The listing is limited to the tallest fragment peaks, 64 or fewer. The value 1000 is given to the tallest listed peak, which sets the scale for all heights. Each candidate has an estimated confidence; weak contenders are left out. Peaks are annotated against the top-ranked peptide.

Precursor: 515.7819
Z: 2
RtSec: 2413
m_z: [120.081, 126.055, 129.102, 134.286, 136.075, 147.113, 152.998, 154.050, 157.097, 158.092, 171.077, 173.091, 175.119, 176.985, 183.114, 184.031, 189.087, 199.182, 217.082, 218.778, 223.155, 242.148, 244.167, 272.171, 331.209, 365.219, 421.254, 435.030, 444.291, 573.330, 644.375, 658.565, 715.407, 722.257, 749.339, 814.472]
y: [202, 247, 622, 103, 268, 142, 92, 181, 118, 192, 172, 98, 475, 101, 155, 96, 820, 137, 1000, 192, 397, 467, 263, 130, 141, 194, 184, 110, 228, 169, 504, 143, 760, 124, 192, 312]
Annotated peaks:
175.119 → y1
331.209 → y3
444.291 → y4
573.330 → y5
644.375 → y6
715.407 → y7
814.472 → y8
217.082 → b2
158.092 → y1-NH3
189.087 → a2
129.102 → internal GV-CO
157.097 → internal GV
242.148 → internal VAA
Leading candidate: SEVAAELGVR 0.99
Mods: none; Mass error: +3.7 ppm; Cleavage: one end was not made by the enzyme; Residues the ladder does not order: S1-E2, G8-V9

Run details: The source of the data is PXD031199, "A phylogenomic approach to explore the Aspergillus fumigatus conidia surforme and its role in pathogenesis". Trypsin shaving of the conidial surface of four Aspergillus species (A. fumigatus, A. fischeri, A. oerlinghausenensis, A. lentulus) in resting and swollen (4 h germinated) conidia. The aim is to find surface proteins unique to A. fumigatus. Three biological replicates per species. Trypsin shaving of 1e9 conidia for 5 min at 37 C, filtered, acidified, dried; nanoLC (C18, 90 min gradient) on Q Exactive HF, Top15 DDA, positive mode. Experimental condition: material: conidial surface peptides (trypsin shaving); medium: potato dextrose agar. The digest was prepared with trypsin. Spectrometer: Q Exactive HF.